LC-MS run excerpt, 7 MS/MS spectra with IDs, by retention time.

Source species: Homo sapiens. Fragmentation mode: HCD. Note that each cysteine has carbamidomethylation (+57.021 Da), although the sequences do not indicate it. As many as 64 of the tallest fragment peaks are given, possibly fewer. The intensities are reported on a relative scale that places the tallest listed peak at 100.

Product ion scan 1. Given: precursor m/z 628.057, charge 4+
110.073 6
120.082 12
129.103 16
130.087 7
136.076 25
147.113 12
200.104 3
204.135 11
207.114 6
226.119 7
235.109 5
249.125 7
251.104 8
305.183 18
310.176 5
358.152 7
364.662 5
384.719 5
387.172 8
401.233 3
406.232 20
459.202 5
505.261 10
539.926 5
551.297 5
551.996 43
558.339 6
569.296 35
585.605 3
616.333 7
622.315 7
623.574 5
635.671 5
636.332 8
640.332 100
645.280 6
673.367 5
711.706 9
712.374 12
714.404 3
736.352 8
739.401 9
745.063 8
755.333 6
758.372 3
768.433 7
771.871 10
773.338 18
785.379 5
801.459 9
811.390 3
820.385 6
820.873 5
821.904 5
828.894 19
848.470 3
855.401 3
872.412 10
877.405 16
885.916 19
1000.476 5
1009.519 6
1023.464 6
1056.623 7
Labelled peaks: 640.332 is y6; 569.296 is y5; 136.076 is Y immonium; 406.232 is y4; 885.916 is b15²⁺; 828.894 is b14²⁺; 305.183 is y3; 773.338 is b6; 877.405 is b15-NH3²⁺; 129.103 is y1-H2O; 147.113 is y1; 204.135 is y2; 872.412 is b7; 771.871 is b13²⁺; 739.401 is y7; 736.352 is b12²⁺; 387.172 is b6²⁺; 622.315 is y17³⁺; 358.152 is b3; 130.087 is y1-NH3; 207.114 is internal AY-CO; 755.333 is b6-H2O; 645.280 is b5; 820.385 is b14-NH3²⁺; 110.073 is H immonium; 235.109 is internal AY; 459.202 is b4; 1000.476 is b8
Ranked matches:
- YGHTWQVQDKIDANNVAYTTGK, 0.99
Elemental formula: C111H165N31O36 | Share of listed intensity explained: 63% | From protein: Gamma-butyrobetaine dioxygenase (BBOX1, O75936) | Protein positions: 177-198 | Organism: Homo sapiens

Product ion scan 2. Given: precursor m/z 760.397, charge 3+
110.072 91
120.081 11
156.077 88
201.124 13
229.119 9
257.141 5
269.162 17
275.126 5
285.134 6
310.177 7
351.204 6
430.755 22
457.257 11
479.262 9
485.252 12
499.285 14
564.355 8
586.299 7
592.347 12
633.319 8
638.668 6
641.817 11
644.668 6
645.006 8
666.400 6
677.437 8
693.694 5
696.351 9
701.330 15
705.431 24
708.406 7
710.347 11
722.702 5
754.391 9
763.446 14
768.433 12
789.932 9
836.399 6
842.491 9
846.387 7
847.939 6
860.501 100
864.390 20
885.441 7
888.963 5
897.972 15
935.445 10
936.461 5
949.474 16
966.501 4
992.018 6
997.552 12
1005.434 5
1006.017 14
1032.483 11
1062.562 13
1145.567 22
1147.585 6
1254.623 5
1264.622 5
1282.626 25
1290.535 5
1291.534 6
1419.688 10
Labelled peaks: 860.501 is y8; 110.072 is H immonium; 156.077 is y1; 1282.626 is b11; 1145.567 is b10; 430.755 is y8²⁺; 864.390 is b7; 269.162 is y2; 949.474 is b17²⁺; 897.972 is y16²⁺; 701.330 is b6; 763.446 is y7; 1006.017 is b18²⁺; 499.285 is y9²⁺; 201.124 is b2; 1062.562 is b19²⁺; 592.347 is y5-NH3; 997.552 is y9; 485.252 is b4; 1032.483 is b9; 710.347 is b12²⁺; 457.257 is a4; 120.081 is F immonium; 641.817 is b11²⁺; 1419.688 is b12; 789.932 is y14²⁺; 754.391 is parent-H2O³⁺; 479.262 is internal PPGVQ; 645.006 is y17³⁺ 13C; 586.299 is b5; 708.406 is y13²⁺; 846.387 is b7-H2O; 885.441 is b16²⁺; 666.400 is y6; 644.668 is y17³⁺; 285.134 is internal FH; 351.204 is internal PPGV; 836.399 is a7; 1264.622 is b11-H2O; 888.963 is y16-H2O²⁺; 693.694 is y18³⁺; 1254.623 is a11; 722.702 is y19³⁺; 275.126 is internal HH; 257.141 is internal FH-CO; 966.501 is y17²⁺
Ranked matches:
- LSFHTDYPALHHPPGVQLLH, 0.99
Elemental formula: C107H155N29O27 | Share of listed intensity explained: 83% | From protein: Gamma-butyrobetaine dioxygenase (BBOX1, O75936) | Protein positions: 199-218 | Organism: Homo sapiens

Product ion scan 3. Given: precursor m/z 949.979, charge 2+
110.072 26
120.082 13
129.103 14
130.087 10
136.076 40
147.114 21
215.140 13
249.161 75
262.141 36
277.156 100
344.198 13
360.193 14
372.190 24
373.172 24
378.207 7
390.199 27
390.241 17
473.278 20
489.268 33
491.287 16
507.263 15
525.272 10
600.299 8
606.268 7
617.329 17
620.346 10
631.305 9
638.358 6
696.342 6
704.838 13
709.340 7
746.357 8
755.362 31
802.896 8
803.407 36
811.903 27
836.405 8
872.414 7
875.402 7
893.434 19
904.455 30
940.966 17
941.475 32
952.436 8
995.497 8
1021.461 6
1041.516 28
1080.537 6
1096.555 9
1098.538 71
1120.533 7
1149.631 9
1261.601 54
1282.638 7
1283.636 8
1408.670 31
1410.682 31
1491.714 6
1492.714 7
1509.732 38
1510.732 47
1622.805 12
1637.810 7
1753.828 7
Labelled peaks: 277.156 is b2; 249.161 is a2; 1098.538 is y9; 1261.601 is y10; 136.076 is Y immonium; 803.407 is y6; 262.141 is y2; 489.268 is y4; 941.475 is parent-H2O²⁺ 13C; 755.362 is y12²⁺; 1408.670 is y11; 1410.682 is b11; 904.455 is y7; 1041.516 is y8; 390.199 is y3; 811.903 is y13²⁺; 110.072 is H immonium; 373.172 is y3-NH3; 372.190 is y3-H2O; 147.114 is y1; 473.278 is b4-H2O; 893.434 is y14²⁺; 390.241 is b3; 617.329 is y5; 940.966 is parent-H2O²⁺; 491.287 is b4; 129.103 is y1-H2O; 704.838 is y11²⁺; 120.082 is F immonium; 215.140 is internal LT; 1622.805 is y13; 620.346 is b5-H2O; 130.087 is y1-NH3; 525.272 is internal YLTF; 1096.555 is b9; 631.305 is y10²⁺; 600.299 is y5-NH3; 995.497 is b8; 1283.636 is b10 13C; 746.357 is y12-H2O²⁺; 802.896 is y13-H2O²⁺; 1282.638 is b10; 1637.810 is b13; 638.358 is b5
Ranked matches:
- LYLTFYGHTWQVQDK, 0.99
Elemental formula: C91H127N21O24 | Share of listed intensity explained: 82% | From protein: Gamma-butyrobetaine dioxygenase (BBOX1, O75936) | Protein positions: 172-186 | Organism: Homo sapiens

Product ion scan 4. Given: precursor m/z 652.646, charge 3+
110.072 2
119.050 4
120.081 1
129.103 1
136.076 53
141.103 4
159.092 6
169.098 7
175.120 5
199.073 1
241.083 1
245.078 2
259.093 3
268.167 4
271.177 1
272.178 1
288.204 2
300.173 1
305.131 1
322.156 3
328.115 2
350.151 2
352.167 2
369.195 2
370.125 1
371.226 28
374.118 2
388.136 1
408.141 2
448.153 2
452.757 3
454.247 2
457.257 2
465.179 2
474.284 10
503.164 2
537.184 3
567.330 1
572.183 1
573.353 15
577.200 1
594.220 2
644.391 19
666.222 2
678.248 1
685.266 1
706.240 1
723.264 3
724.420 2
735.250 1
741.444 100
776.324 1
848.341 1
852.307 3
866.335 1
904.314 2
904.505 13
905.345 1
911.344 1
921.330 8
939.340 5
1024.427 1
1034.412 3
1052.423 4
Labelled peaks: 741.444 is y6; 136.076 is Y immonium; 371.226 is y6²⁺; 644.391 is y5; 573.353 is y4; 904.505 is y7; 474.284 is y3; 921.330 is b7-H2O; 169.098 is internal PA; 159.092 is W immonium; 175.120 is y1; 939.340 is b7; 141.103 is internal PA-CO; 1052.423 is b8; 268.167 is internal PAV; 452.757 is y7²⁺; 322.156 is a2; 1034.412 is b8-H2O; 723.264 is b5; 259.093 is internal EE; 537.184 is internal YDEE; 852.307 is b6; 503.164 is internal DEEE; 724.420 is y6-NH3; 465.179 is b3; 374.118 is internal DEE; 350.151 is b2; 457.257 is y3-NH3; 594.220 is b4; 454.247 is internal PAVW; 288.204 is y2; 245.078 is internal DE; 408.141 is internal YDE; 388.136 is internal EEE; 241.083 is internal EE-H2O; 1024.427 is a8; 272.178 is internal WL-CO; 567.330 is internal PAVWL; 300.173 is internal WL; 370.125 is internal EEE-H2O; 271.177 is y2-NH3; 911.344 is a7
Ranked matches:
- WYDEEESLYPAVWLR, 0.99
Elemental formula: C93H126N20O27 | Share of listed intensity explained: 91% | From protein: Gamma-butyrobetaine dioxygenase (BBOX1, O75936) | Protein positions: 21-35 | Organism: Homo sapiens

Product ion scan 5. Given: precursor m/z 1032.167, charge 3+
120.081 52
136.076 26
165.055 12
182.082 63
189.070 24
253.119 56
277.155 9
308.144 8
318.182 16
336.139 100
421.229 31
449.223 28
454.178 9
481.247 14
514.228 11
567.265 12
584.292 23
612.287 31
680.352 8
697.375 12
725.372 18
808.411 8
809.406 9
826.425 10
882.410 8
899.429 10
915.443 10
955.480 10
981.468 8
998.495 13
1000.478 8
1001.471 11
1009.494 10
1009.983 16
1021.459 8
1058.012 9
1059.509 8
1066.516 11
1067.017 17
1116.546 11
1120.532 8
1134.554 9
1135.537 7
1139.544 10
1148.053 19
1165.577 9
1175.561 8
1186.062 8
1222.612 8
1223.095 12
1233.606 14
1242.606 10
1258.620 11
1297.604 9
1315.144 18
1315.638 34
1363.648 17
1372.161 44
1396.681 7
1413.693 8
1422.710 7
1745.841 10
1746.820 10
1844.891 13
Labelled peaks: 336.139 is b3; 182.082 is y1; 253.119 is y2; 120.081 is F immonium; 1372.161 is b23²⁺; 1315.638 is b22²⁺ 13C; 612.287 is b5; 421.229 is a4; 449.223 is b4; 136.076 is Y immonium; 189.070 is b2; 584.292 is a5; 1315.144 is b22²⁺; 725.372 is b6; 1363.648 is b23-NH3²⁺; 318.182 is internal GFL; 481.247 is internal GFLY; 1844.891 is b15; 697.375 is a6; 826.425 is b7; 955.480 is b8-H2O; 277.155 is internal LY; 808.411 is b7-H2O; 1175.561 is b10-H2O; 308.144 is a3
Ranked matches:
- MGFLYLTFYGHTWQVQDKIDANNVAY, 0.99
Elemental formula: C145H204N34O40S | Share of listed intensity explained: 63% | From protein: Gamma-butyrobetaine dioxygenase (BBOX1, O75936) | Protein positions: 169-194 | Organism: Homo sapiens

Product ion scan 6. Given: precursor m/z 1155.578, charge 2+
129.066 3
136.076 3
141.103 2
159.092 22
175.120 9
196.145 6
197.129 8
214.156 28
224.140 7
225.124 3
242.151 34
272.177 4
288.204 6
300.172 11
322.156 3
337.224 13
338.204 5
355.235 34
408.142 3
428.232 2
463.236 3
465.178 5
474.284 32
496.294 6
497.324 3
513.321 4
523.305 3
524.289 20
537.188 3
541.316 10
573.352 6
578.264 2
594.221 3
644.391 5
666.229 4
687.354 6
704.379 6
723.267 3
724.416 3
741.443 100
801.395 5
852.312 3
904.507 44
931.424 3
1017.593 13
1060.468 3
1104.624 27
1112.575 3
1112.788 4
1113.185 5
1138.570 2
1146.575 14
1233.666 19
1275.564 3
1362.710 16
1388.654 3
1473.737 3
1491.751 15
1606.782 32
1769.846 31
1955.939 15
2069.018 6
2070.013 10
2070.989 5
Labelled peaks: 741.443 is y6; 904.507 is y7; 355.235 is b3; 242.151 is b2; 1606.782 is y13; 474.284 is y3; 1769.846 is y14; 214.156 is a2; 1104.624 is y9; 159.092 is W immonium; 524.289 is b4-NH3; 1233.666 is y10; 1362.710 is y11; 1955.939 is y15; 1491.751 is y12; 1146.575 is parent-H2O²⁺; 337.224 is b3-H2O; 1017.593 is y8; 300.172 is internal LW; 541.316 is b4; 2070.013 is y16 13C; 175.120 is y1; 224.140 is b2-H2O; 2069.018 is y16; 573.352 is y4; 288.204 is y2; 704.379 is b5; 687.354 is b5-NH3; 644.391 is y5; 465.178 is internal WYD; 801.395 is b6-H2O; 272.177 is internal LW-CO; 513.321 is a4; 136.076 is Y immonium; 931.424 is b7-NH3; 1388.654 is b11-H2O; 724.416 is y6-NH3; 1473.737 is y12-H2O; 523.305 is b4-H2O; 537.188 is internal YDEE; 1275.564 is b10-H2O; 225.124 is b2-NH3; 1060.468 is b8-NH3; 408.142 is internal YDE; 463.236 is internal LWY; 594.221 is internal WYDE; 578.264 is internal LWYD
Ranked matches:
- QILWYDEEESLYPAVWLR, 0.99
Elemental formula: C110H156N24O31 | Share of listed intensity explained: 91% | From protein: Gamma-butyrobetaine dioxygenase (BBOX1, O75936) | Protein positions: 18-35 | Organism: Homo sapiens

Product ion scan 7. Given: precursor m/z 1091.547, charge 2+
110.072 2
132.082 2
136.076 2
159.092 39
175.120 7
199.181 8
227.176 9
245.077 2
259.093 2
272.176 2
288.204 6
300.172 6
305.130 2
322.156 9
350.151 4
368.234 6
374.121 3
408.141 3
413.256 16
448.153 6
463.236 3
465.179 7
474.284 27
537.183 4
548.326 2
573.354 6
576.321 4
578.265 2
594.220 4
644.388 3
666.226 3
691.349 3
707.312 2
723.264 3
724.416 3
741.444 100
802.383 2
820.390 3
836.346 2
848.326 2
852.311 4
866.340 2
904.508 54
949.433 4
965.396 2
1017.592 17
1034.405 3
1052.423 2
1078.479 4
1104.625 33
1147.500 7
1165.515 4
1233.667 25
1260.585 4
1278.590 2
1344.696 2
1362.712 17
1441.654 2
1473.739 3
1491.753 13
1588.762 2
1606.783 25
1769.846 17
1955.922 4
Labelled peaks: 741.444 is y6; 904.508 is y7; 159.092 is W immonium; 1104.625 is y9; 474.284 is y3; 1233.667 is y10; 1606.783 is y13; 1769.846 is y14; 1362.712 is y11; 1017.592 is y8; 413.256 is b3; 1491.753 is y12; 322.156 is internal WY-CO; 227.176 is b2; 199.181 is a2; 175.120 is y1; 465.179 is internal WYD; 1147.500 is b9-H2O; 300.172 is internal LW; 288.204 is y2; 573.354 is y4; 949.433 is b7; 1955.922 is y15; 1260.585 is b10-H2O; 1078.479 is b8; 537.183 is internal YDEE; 576.321 is b4; 1165.515 is b9; 350.151 is internal WY; 594.220 is internal WYDE; 644.388 is y5; 691.349 is b5; 820.390 is b6; 1473.739 is y12-H2O; 408.141 is internal YDE; 724.416 is y6-NH3; 463.236 is internal LWY; 374.121 is internal DEE; 548.326 is a4; 136.076 is Y immonium; 802.383 is b6-H2O; 1588.762 is y13-H2O; 1344.696 is y11-H2O; 578.265 is internal LWYD; 245.077 is internal DE; 1278.590 is b10; 1441.654 is b11; 259.093 is internal EE; 272.176 is internal LW-CO
Ranked matches:
- ILWYDEEESLYPAVWLR, 0.99
Elemental formula: C105H148N22O29 | Share of listed intensity explained: 93% | From protein: Gamma-butyrobetaine dioxygenase (BBOX1, O75936) | Protein positions: 19-35 | Organism: Homo sapiens